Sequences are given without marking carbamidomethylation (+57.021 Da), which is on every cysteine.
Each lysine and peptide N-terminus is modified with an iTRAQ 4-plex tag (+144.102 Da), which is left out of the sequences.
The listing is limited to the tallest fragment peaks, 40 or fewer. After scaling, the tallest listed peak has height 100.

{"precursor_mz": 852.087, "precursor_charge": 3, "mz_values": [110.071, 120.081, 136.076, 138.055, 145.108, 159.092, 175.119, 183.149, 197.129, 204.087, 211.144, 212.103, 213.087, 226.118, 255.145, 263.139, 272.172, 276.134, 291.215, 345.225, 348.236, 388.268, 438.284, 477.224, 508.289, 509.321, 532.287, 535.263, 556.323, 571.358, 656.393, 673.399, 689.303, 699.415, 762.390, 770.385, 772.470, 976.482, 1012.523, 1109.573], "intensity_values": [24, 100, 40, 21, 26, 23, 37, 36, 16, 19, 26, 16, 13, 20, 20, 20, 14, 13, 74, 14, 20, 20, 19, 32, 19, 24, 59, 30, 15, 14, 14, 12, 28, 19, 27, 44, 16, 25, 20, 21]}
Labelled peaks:
ion	m/z
y_1 +R	175.119
y_4 +MGN	477.224
y_6 +PD	689.303
y_9 +PIL	1012.523
y_10 +P	1109.573
b_2 +TV	345.225
b_3 +Y	508.289
b_5 +FD	770.385
imm(F)	120.081
imm(Y)	136.076
whole tag	145.108
Top candidate: TVYFDFQVGDEPPILPDMGNR
Confidence: 0.90
Chemical formula: C113[13C]3H172N27[15N]O35S
Calculated monoisotopic mass: 2553.2332 Da
Share of listed intensity explained: 36%
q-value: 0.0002
Protein: Transmembrane emp24 domain-containing protein 3 (Tmed3, Q78IS1)
Neutral mass: 2553.239 Da

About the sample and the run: Taxon: Mus musculus. Conditions of this sample: material: sperm; itraq mix: Cmtm4 knockout and wild type. The peptides come from proteins digested with trypsin. Data were collected on Q Exactive.